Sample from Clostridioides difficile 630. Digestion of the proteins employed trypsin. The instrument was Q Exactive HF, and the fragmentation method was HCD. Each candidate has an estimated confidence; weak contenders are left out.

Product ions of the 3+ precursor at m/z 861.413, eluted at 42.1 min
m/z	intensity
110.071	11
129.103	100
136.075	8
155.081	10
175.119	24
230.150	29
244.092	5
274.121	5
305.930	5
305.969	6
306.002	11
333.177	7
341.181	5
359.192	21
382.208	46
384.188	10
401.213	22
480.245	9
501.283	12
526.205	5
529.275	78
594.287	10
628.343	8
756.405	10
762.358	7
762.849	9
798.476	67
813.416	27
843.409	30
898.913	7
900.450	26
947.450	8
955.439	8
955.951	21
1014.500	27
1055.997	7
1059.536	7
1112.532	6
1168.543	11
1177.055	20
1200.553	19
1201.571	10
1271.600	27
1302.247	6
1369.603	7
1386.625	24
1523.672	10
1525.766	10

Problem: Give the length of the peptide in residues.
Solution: It contains 25 residues.

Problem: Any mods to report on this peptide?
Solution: Yes (carbamidomethylation on C8).

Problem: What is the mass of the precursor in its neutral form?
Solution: Take the m/z, subtract 1.00728, multiply what remains by 3, and you get 2581.217 Da.

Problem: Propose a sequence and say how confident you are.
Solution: TKENSIIC[Carbamidomethyl]LHDAGENSGGAVGAPER
Probability correct: 99%

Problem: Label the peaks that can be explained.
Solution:
H immonium: 110.071
y1: 175.119
b2: 230.150
internal-EN: 244.092
internal-IC[Carbamidomethyl]: 274.121
b3-H2O: 341.181
b3: 359.192
y3-NH3: 384.188
y3: 401.213
internal-C[Carbamidomethyl]LHD: 526.205
y5: 529.275
y6: 628.343
y8: 756.405
y16++: 762.358
y9: 813.416
y18++: 898.913
y10: 900.450
y19++: 955.439
y11: 1014.500
b21++: 1055.997
b9: 1059.536
y22++: 1112.532
y23-NH3++: 1168.543
y23++: 1177.055
y13: 1200.553
y14: 1271.600
y15-NH3: 1369.603
y15: 1386.625
y16: 1523.672

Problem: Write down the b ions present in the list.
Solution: b2, b3, b9 and b21.

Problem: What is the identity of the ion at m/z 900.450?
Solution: That's y10 at m/z 900.450, in other words the last 10 residues (SGGAVGAPER), charge 1+.